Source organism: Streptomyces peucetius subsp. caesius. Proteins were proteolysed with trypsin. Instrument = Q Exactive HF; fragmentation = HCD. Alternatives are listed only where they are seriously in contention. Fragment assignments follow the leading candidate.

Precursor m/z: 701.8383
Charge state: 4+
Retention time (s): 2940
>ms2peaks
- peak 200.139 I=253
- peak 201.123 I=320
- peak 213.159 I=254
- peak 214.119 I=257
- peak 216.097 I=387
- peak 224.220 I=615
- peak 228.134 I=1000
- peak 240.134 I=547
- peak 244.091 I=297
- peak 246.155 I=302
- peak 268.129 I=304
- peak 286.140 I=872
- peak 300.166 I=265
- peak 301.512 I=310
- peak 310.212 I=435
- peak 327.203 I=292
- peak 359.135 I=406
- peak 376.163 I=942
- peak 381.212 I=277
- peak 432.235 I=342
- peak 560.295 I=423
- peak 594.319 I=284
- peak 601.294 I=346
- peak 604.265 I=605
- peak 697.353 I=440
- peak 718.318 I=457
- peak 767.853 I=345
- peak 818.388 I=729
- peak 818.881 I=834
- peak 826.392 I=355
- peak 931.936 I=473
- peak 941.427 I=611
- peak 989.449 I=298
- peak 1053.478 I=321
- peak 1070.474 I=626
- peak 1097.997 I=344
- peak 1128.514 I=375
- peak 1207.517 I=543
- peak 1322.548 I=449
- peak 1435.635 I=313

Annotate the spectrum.
228.13 is internal LN, 286.14 is b3+, 818.39 is y13++, 1070.47 is y8+, 941.43 is y7+, 604.27 is y9++, 1207.52 is y9+, 931.94 is y16++, 718.32 is y11++, 1322.55 is y10+, 697.35 is y5+, 560.30 is y4+, 216.10 is internal SGA, 826.39 is y6+, 767.85 is y12++, 432.24 is y3+, 1053.48 is y19++, 201.12 is internal TV, 1435.64 is y11+, 268.13 is b3-H2O+, 246.16 is y2+, 989.45 is y17++, 244.09 is internal GAD, 327.20 is internal VLN, 594.32 is b6-H2O+, 381.21 is b4-H2O+, 214.12 is internal NV, 213.16 is internal VL, 200.14 is internal LN-CO

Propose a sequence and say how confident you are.
EGVLNVSGADGGLTVIDHEDEHQWAR, firm, 99%